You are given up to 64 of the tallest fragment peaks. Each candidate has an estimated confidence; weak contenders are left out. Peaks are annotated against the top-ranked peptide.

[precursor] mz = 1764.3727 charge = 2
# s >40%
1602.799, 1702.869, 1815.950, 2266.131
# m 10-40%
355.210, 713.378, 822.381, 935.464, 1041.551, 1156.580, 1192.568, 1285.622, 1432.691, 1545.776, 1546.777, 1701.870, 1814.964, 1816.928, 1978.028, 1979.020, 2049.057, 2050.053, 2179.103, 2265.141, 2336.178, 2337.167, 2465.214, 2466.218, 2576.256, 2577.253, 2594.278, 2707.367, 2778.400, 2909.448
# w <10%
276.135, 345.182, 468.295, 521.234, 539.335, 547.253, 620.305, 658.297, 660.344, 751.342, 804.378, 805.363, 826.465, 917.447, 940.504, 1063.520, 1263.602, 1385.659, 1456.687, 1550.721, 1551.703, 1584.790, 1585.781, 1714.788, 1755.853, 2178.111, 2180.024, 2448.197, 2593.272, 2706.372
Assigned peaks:
355.210	y3
468.295	y4
539.335	y5
713.378	y6
826.465	y7
940.504	y8
1041.551	y9
1156.580	y10
1285.622	y11
1432.691	y12
1545.776	y13
1602.799	y14
1701.870	y15
1814.964	y16
1978.028	y17
2049.057	y18
2178.111	y19
2265.141	y20
2336.178	y21
2465.214	y22
2593.272	y23
2706.372	y24
276.135	b2
521.234	b5
620.305	b6
751.342	b7
822.381	b8
935.464	b9
1063.520	b10
1192.568	b11
1263.602	b12
1550.721	b15
1584.790	y14-H2O
1585.781	y14-NH3
2448.197	y22-NH3
2576.256	y23-NH3
804.378	b8-H2O
805.363	b8-NH3
917.447	b9-H2O
1755.853	prec-NH3^2+
1546.777	y13 iso1
1702.869	y15 iso1
1979.020	y17 iso1
2050.053	y18 iso1
2179.103	y19 iso1
2266.131	y20 iso1
2337.167	y21 iso1
2466.218	y22 iso1
2577.253	y23-NH3 iso1
2594.278	y23 iso1
Possible sequences:
1) FQSSAVMALQEASEAYLVGLFEDTNLC[+71.0371]AIHAK | 90%
PTMs: propionamide on C27 | Theoretical neutral mass: 3526.7112 Da | Error: +5.6 ppm | Matched intensity: 84% | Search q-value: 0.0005 | Protein: Histone H3.2 (H3C15, Q71DI3) | Stretches of unproven order: F1-Q2, S3-A5, H30-K32

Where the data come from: The sample comes from Homo sapiens. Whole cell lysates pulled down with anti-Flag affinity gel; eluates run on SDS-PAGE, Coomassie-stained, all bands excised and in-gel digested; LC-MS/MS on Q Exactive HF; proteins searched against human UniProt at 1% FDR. Experimental condition: material: cells; extract: anti-Flag immunoprecipitation. Digest: trypsin. Acquired on Q Exactive HF with HCD.